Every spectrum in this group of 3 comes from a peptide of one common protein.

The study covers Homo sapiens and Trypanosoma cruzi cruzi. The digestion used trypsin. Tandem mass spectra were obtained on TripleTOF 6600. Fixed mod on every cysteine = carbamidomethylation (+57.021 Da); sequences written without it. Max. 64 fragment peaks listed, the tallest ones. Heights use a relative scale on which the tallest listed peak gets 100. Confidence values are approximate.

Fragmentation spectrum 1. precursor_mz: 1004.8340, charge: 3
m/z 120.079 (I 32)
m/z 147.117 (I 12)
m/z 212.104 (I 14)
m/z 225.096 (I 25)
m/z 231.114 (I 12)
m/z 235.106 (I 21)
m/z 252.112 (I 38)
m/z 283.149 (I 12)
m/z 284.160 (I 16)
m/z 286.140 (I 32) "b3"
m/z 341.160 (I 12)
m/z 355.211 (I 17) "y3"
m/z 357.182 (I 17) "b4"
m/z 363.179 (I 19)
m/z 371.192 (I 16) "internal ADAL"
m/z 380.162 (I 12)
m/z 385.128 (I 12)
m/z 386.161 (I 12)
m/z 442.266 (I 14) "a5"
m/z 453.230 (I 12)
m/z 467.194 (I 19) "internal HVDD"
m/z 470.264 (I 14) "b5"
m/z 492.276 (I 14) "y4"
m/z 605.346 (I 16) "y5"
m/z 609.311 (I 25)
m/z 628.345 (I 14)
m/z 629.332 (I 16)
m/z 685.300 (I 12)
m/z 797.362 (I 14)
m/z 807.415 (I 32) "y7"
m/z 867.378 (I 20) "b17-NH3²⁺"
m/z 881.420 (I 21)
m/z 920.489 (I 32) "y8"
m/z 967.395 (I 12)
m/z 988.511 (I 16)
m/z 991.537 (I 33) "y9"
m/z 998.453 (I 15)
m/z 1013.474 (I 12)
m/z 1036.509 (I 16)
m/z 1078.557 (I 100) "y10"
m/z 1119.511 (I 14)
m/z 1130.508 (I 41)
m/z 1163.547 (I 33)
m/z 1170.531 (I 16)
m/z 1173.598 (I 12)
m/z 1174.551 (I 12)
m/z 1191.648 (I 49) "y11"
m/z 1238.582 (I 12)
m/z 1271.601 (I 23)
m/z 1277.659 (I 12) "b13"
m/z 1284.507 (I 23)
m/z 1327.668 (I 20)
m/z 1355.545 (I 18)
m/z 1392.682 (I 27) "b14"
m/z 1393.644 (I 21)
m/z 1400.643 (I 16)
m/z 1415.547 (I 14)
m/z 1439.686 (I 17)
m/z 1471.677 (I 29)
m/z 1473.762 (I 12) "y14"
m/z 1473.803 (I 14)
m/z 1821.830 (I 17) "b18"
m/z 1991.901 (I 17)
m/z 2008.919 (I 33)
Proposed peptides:
  VADALTNAVAHVDDM[+15.9949]PNALSALSDLHAHK	very strong

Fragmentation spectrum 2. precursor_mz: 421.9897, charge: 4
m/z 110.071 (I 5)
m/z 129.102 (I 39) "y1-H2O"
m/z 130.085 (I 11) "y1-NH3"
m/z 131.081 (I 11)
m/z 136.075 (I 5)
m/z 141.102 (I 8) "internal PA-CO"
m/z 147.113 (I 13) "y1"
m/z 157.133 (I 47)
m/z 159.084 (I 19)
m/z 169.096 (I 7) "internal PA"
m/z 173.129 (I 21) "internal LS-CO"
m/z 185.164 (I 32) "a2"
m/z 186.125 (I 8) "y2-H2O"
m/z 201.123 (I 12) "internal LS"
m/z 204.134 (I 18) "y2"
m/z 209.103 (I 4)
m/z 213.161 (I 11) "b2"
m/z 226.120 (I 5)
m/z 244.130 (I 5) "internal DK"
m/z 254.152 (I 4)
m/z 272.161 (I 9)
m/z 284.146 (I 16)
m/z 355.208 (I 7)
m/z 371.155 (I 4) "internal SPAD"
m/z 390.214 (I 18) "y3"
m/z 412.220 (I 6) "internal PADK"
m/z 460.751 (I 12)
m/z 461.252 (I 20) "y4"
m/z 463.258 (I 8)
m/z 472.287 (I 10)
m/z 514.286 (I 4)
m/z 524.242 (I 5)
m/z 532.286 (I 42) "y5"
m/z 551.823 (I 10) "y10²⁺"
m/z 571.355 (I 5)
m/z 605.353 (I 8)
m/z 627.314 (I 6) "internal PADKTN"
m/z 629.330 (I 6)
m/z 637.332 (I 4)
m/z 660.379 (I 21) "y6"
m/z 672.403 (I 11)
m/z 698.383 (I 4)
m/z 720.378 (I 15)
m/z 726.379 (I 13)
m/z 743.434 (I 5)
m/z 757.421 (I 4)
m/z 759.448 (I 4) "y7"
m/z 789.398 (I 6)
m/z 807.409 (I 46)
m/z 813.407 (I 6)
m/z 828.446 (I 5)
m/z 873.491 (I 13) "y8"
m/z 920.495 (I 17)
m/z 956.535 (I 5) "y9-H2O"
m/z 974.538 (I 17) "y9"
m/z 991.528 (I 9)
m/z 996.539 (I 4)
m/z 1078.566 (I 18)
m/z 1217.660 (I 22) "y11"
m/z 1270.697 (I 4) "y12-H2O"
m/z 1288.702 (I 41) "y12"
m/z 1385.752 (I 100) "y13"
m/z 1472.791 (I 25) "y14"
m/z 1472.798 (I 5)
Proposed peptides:
  VLSPADKTNVKAAWGK	very strong

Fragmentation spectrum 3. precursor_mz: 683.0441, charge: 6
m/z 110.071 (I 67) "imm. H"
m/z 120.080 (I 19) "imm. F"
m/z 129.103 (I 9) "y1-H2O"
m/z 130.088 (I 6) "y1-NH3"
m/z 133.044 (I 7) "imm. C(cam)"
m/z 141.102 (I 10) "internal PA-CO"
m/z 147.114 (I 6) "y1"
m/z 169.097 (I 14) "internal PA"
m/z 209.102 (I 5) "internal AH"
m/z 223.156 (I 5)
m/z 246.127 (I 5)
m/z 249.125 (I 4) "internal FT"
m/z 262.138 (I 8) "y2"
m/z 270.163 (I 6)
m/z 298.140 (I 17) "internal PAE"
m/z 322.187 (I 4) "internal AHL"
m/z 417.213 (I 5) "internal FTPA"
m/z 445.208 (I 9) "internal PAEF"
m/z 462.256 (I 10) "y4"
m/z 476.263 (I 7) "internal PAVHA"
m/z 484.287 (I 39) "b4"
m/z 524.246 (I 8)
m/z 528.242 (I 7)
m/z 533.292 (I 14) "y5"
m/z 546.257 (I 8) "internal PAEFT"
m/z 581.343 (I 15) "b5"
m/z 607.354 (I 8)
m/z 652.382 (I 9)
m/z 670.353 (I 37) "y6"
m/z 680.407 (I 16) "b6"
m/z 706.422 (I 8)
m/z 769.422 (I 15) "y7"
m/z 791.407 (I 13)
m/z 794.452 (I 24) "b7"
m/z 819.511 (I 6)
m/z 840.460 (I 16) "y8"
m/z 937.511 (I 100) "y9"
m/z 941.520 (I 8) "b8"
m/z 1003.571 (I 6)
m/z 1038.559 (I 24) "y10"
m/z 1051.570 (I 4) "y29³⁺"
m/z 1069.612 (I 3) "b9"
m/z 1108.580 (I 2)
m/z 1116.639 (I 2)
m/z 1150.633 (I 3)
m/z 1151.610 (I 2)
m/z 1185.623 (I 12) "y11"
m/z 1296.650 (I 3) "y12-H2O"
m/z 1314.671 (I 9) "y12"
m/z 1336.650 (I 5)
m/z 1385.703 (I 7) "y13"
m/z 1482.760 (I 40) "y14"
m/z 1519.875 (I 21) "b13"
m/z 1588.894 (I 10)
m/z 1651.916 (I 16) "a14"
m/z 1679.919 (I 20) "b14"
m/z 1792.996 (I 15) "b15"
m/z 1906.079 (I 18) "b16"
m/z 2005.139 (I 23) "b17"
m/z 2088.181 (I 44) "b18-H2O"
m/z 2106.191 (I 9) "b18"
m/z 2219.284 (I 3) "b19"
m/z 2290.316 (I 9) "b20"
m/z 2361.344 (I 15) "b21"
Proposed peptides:
  LRVDPVNFKLLSHCLLVTLAAHLPAEFTPAVHASLDK	very strong

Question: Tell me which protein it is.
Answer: Hemoglobin subunit alpha (HBA1, P69905, Homo sapiens).

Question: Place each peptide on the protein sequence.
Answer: VLSPADKTNVKAAWGK (2-17), VADALTNAVAHVDDMPNALSALSDLHAHK (63-91), LRVDPVNFKLLSHCLLVTLAAHLPAEFTPAVHASLDK (92-128).

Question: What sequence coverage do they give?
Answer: 82 of 142 amino acid residues (58%).